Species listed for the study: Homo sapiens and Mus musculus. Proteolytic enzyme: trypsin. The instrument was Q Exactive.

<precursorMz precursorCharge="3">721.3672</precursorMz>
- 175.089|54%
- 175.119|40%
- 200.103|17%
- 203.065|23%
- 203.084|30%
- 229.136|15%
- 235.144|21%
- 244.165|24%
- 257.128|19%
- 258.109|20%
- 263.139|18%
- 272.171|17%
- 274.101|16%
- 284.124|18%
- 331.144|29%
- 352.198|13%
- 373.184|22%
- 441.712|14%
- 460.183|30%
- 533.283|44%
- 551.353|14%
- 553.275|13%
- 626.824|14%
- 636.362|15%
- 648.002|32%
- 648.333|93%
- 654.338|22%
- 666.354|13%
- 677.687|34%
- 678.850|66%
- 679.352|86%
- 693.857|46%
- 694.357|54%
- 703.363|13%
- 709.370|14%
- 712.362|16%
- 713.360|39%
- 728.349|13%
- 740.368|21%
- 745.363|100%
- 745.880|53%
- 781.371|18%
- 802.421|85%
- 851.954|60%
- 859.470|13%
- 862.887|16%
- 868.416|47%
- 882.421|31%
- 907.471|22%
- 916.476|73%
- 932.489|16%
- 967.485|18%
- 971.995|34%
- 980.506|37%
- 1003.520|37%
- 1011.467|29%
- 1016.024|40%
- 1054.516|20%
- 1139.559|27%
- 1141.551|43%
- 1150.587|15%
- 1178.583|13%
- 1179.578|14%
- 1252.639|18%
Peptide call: MAQEVLTHLKEHPDAWTR
Reliability: 0.99
Other possibilities: none in contention
Modified residues: none
Chemical formula: C95H148N28O28S
Monoisotopic mass: 2161.0739 Da
Mass error: +2.7 ppm
Share of listed intensity explained: 51%
Bonds covered: 13 of 17
Precursor neutral mass: 2161.080 Da
Order not fixed by the main ion series: T7-H8, P13-D14, A15-T17
Labelled peaks: {"a2": 175.089, "y1": 175.119, "int AQ": 200.103, "b2": 203.084, "int QE": 258.109, "int PDA": 284.124, "b3": 331.144, "int LTH": 352.198, "y6(2+)": 373.184, "y7(2+)": 441.712, "b4": 460.183, "y4": 533.283, "y10(2+)": 626.824, "y17(3+)": 677.687, "b12(2+)": 709.370, "y6": 745.363, "y12(2+)": 745.880, "y13(2+)": 802.421, "y14(2+)": 851.954, "y7": 882.421, "y15-H2O(2+)": 907.471, "y15(2+)": 916.476, "y16-NH3(2+)": 971.995, "y16(2+)": 980.506, "y8": 1011.467, "y17(2+)": 1016.024, "y9": 1139.559, "y10": 1252.639}